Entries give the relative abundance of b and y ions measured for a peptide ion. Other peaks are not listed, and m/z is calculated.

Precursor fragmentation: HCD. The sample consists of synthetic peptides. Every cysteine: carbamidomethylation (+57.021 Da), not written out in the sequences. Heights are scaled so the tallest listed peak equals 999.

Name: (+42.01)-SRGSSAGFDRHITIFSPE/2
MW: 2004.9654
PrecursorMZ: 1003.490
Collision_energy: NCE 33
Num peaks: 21
148.060 30 y1
245.113 719 y2
286.151 200 b2
332.145 210 y3
343.172 30 b3
517.237 70 b5
532.249 130 b10++
588.274 40 b6
600.779 120 b11++
657.321 80 b12++
707.845 140 b13++
764.387 130 b14++
792.363 60 b8
837.921 200 b15++
881.437 210 b16++
907.390 999 b9
929.963 120 b17++
938.969 380 y17++
943.488 80 y8
1063.492 80 b10
1099.589 689 y9

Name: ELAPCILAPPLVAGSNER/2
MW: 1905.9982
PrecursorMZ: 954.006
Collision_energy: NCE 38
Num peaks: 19
175.119 40 y1
243.134 50 b2
304.162 10 y2
314.171 20 b3
471.754 10 y9++
520.280 70 y10++
562.258 40 y5
571.254 20 b5
633.295 60 y6
684.339 30 b6
732.363 40 y7
845.448 20 y8
942.500 80 y9
1039.553 999 y10
1110.590 290 y11
1223.674 210 y12
1336.758 60 y13
1496.789 10 y14
1593.842 30 y15

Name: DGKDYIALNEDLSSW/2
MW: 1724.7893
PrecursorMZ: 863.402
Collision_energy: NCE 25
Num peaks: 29
205.097 849 y1
292.129 999 y2
301.151 50 b3
379.161 280 y3
416.178 150 b4
492.245 80 y4
495.748 30 b9++
560.269 40 b10++
579.241 250 b5
607.272 70 y5
617.783 230 b11++
674.325 150 b12++
692.325 819 b6
717.841 60 b13++
736.315 60 y6
761.357 60 b14++
763.362 400 b7
805.888 20 y14++
850.358 220 y7
876.446 529 b8
963.442 140 y8
990.489 100 b9
1034.479 160 y9
1119.532 100 b10
1147.563 30 y10
1234.559 190 b11
1347.643 220 b12
1434.675 200 b13
1521.707 70 b14

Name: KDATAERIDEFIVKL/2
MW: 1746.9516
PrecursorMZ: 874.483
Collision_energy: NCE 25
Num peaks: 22
244.129 77 b2
260.197 115 y2
315.166 115 b3
359.265 38 y3
416.214 230 b4
487.251 500 b5
616.294 576 b6
638.812 38 b11++
695.354 115 b12++
744.888 230 b13++
748.460 154 y6
752.922 77 y13++
808.936 192 b14++
863.487 77 y7
885.479 192 b8
976.571 269 y8
1000.506 154 b9
1132.672 423 y9
1261.715 192 y10
1332.752 999 y11
1433.800 576 y12
1504.837 115 y13

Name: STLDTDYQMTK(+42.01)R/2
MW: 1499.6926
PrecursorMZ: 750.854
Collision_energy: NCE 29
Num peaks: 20
175.119 160 y1
189.087 370 b2
302.171 40 b3
345.224 130 y2
417.198 130 b4
434.721 30 y6++
446.272 320 y3
518.246 50 b5
542.758 30 y8++
577.313 480 y4
633.273 40 b6
656.814 30 y10++
705.371 529 y5
796.336 20 b7
868.435 759 y6
924.395 20 b8
983.461 669 y7
1084.509 669 y8
1199.536 999 y9
1312.620 280 y10

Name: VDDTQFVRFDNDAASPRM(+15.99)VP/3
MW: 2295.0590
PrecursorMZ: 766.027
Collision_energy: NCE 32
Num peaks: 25
116.071 769 y1
215.103 779 b2
330.130 599 b3
431.177 340 b4
518.276 140 y4
559.236 160 b5
615.328 599 y5
702.360 739 y6
706.304 80 b6
726.823 150 b12++
746.354 589 y13++
773.397 759 y7
795.888 500 y14++
844.435 579 y8
869.422 979 y15++
933.452 579 y16++
959.461 190 y9
967.953 70 b17++
983.976 500 y17++
1041.471 999 b18++
1073.504 190 y10
1091.005 270 b19++
1099.003 649 y19++
1223.569 180 b10
1452.639 90 b12

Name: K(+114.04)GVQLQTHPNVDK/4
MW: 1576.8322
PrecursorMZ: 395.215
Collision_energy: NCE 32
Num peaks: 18
147.113 380 y1
262.140 230 y2
286.656 50 y5++
300.167 500 b2
355.185 50 y6++
361.208 90 y3
399.235 410 b3
405.709 60 y7++
469.738 60 y8++
475.251 100 y4
526.280 110 y9++
527.294 170 b4
572.304 999 y5
590.309 50 y10++
709.363 110 y6
810.410 190 y7
938.469 60 y8
1051.553 30 y9

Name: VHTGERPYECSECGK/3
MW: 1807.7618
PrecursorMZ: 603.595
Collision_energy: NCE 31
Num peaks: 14
147.113 20 y1
204.134 40 y2
237.135 410 b2
338.182 40 b3
364.165 70 y3
580.240 10 y5
643.269 20 y10++
707.790 10 y11++
723.309 20 b12++
736.301 220 y12++
740.270 30 y6
786.825 999 y13++
855.354 40 y14++
1129.429 20 y9

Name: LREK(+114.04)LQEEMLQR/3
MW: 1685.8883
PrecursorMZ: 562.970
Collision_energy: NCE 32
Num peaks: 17
175.119 330 y1
270.192 70 b2
303.178 180 y2
321.190 60 b4++
377.732 240 b5++
399.235 120 b3
416.262 629 y3
441.761 160 b6++
506.283 80 b7++
547.302 639 y4
641.373 440 b4
676.345 639 y5
754.457 230 b5
805.387 999 y6
882.516 110 b6
933.446 280 y7
1046.530 70 y8

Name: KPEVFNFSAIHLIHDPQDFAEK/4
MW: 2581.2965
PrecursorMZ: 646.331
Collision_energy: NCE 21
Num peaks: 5
417.703 500 y7++
583.642 999 b15+++
725.360 500 y12++
817.446 500 b14++
818.741 500 y21+++

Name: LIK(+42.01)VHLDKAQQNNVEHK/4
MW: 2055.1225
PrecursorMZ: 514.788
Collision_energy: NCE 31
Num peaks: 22
147.113 140 y1
227.175 90 b2
317.208 20 b5++
397.281 20 b3
413.214 30 y3
512.283 60 y4
520.934 90 y13+++
534.265 20 y9++
553.957 70 y14+++
598.313 30 y10++
610.659 999 y15+++
626.326 60 y5
633.408 20 b5
637.346 60 b16+++
648.353 659 y16+++
655.826 80 y11++
712.368 160 y12++
740.369 70 y6
780.898 240 y13++
822.465 40 b14++
830.432 170 y14++
868.427 20 y7